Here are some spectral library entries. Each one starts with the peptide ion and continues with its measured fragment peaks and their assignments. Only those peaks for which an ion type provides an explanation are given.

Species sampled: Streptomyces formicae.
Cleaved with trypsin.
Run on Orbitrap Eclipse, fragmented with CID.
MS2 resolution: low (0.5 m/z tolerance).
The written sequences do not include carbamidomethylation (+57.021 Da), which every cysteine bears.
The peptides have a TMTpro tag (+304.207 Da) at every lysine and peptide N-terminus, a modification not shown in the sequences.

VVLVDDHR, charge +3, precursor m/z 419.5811
[175.12, 0.05] = y1
[271.58, 0.09] = y4++
[308.72, 0.11] = b3++
[312.20, 0.27] = y2
[321.17, 0.47] = y5++
[358.24, 0.07] = b4++
[377.68, 0.26] = y6++
[404.24, 0.30] = b1
[405.17, 0.02] = b1 iso1
[413.68, 0.15] = precursor-H2O+++
[427.23, 0.09] = y3
[503.41, 0.91] = b2
[524.23, 0.03] = y4-H2O
[542.20, 1.00] = y4
[543.23, 0.15] = y4 iso1
[616.51, 0.98] = b3
[641.34, 0.57] = y5
[642.26, 0.12] = y5 iso1
[715.57, 0.04] = b4
[754.45, 0.07] = y6
[755.52, 0.02] = y6 iso1
[830.46, 0.03] = b5
[945.53, 0.02] = b6
Match confidence: firm

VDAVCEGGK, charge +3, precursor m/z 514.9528
[254.72, 0.05] = y2++
[338.67, 0.19] = y4-H2O++
[345.13, 0.20] = b4++
[347.69, 0.23] = y4++
[418.78, 0.24] = y5-H2O++
[425.20, 0.49] = b5++
[427.74, 0.67] = y5++
[451.31, 0.30] = y1
[489.71, 0.69] = b6++
[508.38, 0.75] = y2
[509.06, 0.13] = precursor-H2O+++
[546.74, 0.32] = b8++
[565.34, 0.87] = y3
[590.28, 0.13] = b3
[689.42, 1.00] = b4
[690.41, 0.25] = b4 iso1
[694.43, 0.26] = y4
[695.35, 0.06] = y4 iso1
[849.48, 0.22] = b5
[850.37, 0.07] = b5 iso1
[854.50, 0.14] = y5
Match confidence: firm

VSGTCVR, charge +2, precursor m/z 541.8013
[175.11, 0.23] = y1
[257.11, 0.10] = y2-NH3
[274.21, 0.06] = y2
[376.26, 0.14] = a1
[404.25, 0.82] = b1
[405.09, 0.05] = b1 iso1
[417.22, 0.07] = y3-NH3
[434.25, 0.04] = y3
[491.33, 0.14] = b2
[532.80, 0.81] = precursor-H2O++
[592.25, 0.17] = y5
[631.32, 0.05] = b4-H2O
[649.44, 0.18] = b4
[679.36, 1.00] = y6
[680.26, 0.07] = y6 iso1
[809.41, 0.54] = b5
[880.47, 0.05] = a6
[908.53, 0.63] = b6
[909.47, 0.05] = b6 iso1
Match confidence: firm

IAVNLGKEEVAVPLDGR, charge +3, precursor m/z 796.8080
[232.07, 0.12] = y2
[418.24, 0.12] = b1
[489.34, 0.09] = b2
[540.31, 0.05] = y5-NH3
[557.29, 0.50] = y5
[588.30, 0.06] = b3
[652.86, 0.10] = b7++
[656.32, 0.06] = y6
[702.46, 0.09] = b4
[717.47, 0.13] = b8++
[727.34, 0.10] = y7
[781.93, 0.13] = b9++
[815.56, 0.08] = b5
[826.51, 0.10] = y8
[831.44, 0.19] = b10++
[866.94, 0.33] = b11++
[900.96, 0.06] = y14++
[916.54, 1.00] = b12++
[950.52, 0.06] = y15++
[955.49, 0.09] = y9
[956.53, 0.06] = y9 iso1
[986.00, 0.17] = y16++
[1021.66, 0.05] = b14++
[1079.15, 0.75] = b15++
[1084.54, 0.06] = y10
[1107.61, 0.08] = b16++
Match confidence: firm